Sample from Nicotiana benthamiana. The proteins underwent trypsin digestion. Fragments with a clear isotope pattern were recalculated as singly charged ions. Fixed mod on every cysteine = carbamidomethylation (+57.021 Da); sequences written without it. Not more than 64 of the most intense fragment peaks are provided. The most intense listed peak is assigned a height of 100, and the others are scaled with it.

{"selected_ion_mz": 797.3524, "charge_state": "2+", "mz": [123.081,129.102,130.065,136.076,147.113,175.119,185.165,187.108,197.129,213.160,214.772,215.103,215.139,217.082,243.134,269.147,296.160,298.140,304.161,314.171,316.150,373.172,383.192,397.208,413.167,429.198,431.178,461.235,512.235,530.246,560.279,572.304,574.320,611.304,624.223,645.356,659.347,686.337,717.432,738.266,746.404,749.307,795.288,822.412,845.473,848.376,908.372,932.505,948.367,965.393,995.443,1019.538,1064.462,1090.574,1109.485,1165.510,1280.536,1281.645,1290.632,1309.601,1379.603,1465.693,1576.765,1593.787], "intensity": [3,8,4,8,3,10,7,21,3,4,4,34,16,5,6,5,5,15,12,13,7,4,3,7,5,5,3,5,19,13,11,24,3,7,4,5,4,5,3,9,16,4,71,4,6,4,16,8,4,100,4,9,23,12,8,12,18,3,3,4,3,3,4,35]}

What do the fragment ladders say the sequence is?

Precursor at m/z 797.3524 and 2+, hence neutral mass 1592.690 Da.

y ladder, starting at 19.018 for water plus a proton, read from the C-terminus:
y1 175.119: +156.101 = R
y2 304.161: +129.042 = E
y4 624.223: +320.062 = maybe C(+57.02) + C(+57.02)
y5 738.266: +114.043 = N
y6 795.288: +57.022 = G
y7 908.372: +113.084 = L/I
y8 965.393: +57.021 = G
y9 1064.462: +99.069 = V
y10 1165.510: +101.048 = T
y11 1280.536: +115.026 = D
y12 1379.603: +99.067 = V
Subtracting the last y ion from MH+: 214.09 = a gap that may be D + V (this step gives no order)

With a proton (1.007) as the starting point, the b ladder from the N-terminus reads:
b2 215.103: +214.096 = a gap that may be D + V (this step gives no order)
b3 314.171: +99.068 = V
b4 429.198: +115.027 = D
b5 530.246: +101.048 = T
b ion 686.337: +156.091 = a gap that may be R, or G + V (this step gives no order)

Sequence with mass gaps: [214.096]VDTVGLGN[320.062]ER. L is written for L/I.

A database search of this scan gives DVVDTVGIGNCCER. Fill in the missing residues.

The gap of 214.096 is DV, calculated 214.095.
The gap of 320.062 is C[Carbamidomethyl]C[Carbamidomethyl], calculated 320.061.
Calculated mass 1592.692 Da; observed 1592.690 Da.

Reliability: very strong
Annotation: 175.119: y1; 304.161: y2; 624.223: y4; 738.266: y5; 795.288: y6; 908.372: y7; 965.393: y8; 1064.462: y9; 1165.510: y10; 1280.536: y11; 1379.603: y12; 215.103: b2; 314.171: b3; 429.198: b4; 530.246: b5; 686.337: b7; 948.367: y8-NH3; 296.160: b3-H2O; 512.235: b5-H2O; 611.304: b6-H2O; 187.108: a2; 217.082: DT internal; 298.140: VDT-H2O internal; 316.150: VDT internal; 373.172: DTVG internal